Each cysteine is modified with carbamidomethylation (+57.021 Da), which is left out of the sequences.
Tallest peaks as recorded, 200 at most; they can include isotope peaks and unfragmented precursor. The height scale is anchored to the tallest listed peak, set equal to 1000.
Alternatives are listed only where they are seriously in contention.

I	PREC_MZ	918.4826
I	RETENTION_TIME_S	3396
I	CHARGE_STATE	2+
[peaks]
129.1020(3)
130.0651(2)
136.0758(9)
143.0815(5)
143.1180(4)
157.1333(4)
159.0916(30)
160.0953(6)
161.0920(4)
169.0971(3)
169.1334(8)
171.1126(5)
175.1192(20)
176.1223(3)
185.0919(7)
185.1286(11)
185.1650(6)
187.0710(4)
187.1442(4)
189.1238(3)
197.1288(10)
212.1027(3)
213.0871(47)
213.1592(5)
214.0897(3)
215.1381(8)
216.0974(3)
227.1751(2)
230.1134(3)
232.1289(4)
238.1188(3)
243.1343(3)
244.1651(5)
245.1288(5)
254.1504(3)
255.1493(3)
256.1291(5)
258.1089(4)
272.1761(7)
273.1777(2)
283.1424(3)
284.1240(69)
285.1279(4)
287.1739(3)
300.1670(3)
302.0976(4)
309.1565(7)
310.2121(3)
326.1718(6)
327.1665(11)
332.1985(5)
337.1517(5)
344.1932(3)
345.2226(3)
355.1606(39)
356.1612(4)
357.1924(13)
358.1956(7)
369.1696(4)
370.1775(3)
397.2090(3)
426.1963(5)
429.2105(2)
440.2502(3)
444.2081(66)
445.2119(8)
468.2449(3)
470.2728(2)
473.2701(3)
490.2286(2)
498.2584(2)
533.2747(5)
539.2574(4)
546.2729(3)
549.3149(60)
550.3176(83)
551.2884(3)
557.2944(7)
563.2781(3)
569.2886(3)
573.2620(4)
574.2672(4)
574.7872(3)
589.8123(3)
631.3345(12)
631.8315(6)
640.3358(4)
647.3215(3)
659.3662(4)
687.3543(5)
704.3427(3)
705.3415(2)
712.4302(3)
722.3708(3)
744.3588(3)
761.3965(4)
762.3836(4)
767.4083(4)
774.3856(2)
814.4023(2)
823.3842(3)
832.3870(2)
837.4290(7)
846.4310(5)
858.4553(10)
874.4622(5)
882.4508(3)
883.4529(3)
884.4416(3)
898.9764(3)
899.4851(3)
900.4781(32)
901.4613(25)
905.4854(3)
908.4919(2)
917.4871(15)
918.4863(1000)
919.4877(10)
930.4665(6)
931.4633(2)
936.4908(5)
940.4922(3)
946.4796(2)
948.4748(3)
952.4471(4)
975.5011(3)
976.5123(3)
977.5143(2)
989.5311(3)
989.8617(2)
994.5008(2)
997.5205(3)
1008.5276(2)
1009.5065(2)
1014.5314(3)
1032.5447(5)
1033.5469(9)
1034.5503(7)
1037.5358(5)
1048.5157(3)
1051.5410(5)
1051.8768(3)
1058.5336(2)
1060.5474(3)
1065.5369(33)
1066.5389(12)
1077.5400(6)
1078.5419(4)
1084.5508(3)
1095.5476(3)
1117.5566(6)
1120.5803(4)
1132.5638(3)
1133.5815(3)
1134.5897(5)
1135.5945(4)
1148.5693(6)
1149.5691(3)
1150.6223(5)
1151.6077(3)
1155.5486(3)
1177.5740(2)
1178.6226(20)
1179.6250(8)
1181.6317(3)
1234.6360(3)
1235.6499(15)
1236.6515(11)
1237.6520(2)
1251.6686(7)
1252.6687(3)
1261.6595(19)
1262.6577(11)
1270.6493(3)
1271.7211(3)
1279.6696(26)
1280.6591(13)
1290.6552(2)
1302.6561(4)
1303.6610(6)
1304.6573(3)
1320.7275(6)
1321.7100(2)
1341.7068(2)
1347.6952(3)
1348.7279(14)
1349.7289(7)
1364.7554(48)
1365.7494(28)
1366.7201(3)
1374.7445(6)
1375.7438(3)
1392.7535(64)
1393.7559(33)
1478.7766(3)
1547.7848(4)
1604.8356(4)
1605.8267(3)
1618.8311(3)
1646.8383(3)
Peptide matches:
1. IAFYADRVEITLPDAAA (confident)
Share of listed intensity explained: 66%; Cleavages seen: 12 of 16; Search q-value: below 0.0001; Protein: DUF427 domain-containing protein (FRAAL0533, Q0RT93); Taxon: Frankia alni
Annotation: 161.0920 [y(2)] | 232.1289 [y(3)] | 444.2081 [y(5)] | 557.2944 [y(6)] | 900.4781 [y(9)] | 1270.6493 [y(12)] | 1341.7068 [y(13)] | 185.1286 [b(2)] | 332.1985 [b(3)] | 837.4290 [b(7)] | 936.4908 [b(8)] | 1065.5369 [b(9)] | 533.2747 [b(9)²⁺] | 1178.6226 [b(10)] | 589.8123 [b(10)²⁺] | 1279.6696 [b(11)] | 640.3358 [b(11)²⁺] | 1392.7535 [b(12)] | 1604.8356 [b(14)] | 143.0815 [y(2)-H2O] | 426.1963 [y(5)-H2O] | 882.4508 [y(9)-H2O] | 1048.5157 [b(9)-NH3] | 1261.6595 [b(11)-H2O] | 631.3345 [b(11)-H2O²⁺] | 1374.7445 [b(12)-H2O] | 157.1333 [a(2)] | 1037.5358 [a(9)] | 1150.6223 [a(10)] | 1251.6686 [a(11)] | 1364.7554 [a(12)] | 918.4863 [p²⁺] | 258.1089 [DAA internal] | 284.1240 [PDA internal] | 326.1718 [LPD internal] | 355.1606 [PDAA internal] | 397.2090 [LPDA internal] | 136.0758 [imm Y] | 285.1279 [PDA internal iso1] | 356.1612 [PDAA internal iso1] | 445.2119 [y(5) iso1] | 631.8315 [b(11)-H2O²⁺ iso1] | 1066.5389 [b(9) iso1] | 1179.6250 [b(10) iso1] | 1252.6687 [a(11) iso1] | 1262.6577 [b(11)-H2O iso1] | 1365.7494 [a(12) iso1] | 1375.7438 [b(12)-H2O iso1] | 1393.7559 [b(12) iso1] | 1605.8267 [b(14) iso1]

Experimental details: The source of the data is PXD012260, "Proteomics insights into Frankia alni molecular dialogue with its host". organism=Frankia alni ACN14a. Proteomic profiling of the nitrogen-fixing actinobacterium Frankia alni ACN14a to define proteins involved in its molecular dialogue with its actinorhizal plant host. Sample conditions: strain: ACN14a. The proteins were cleaved with trypsin. These spectra were measured on Q Exactive.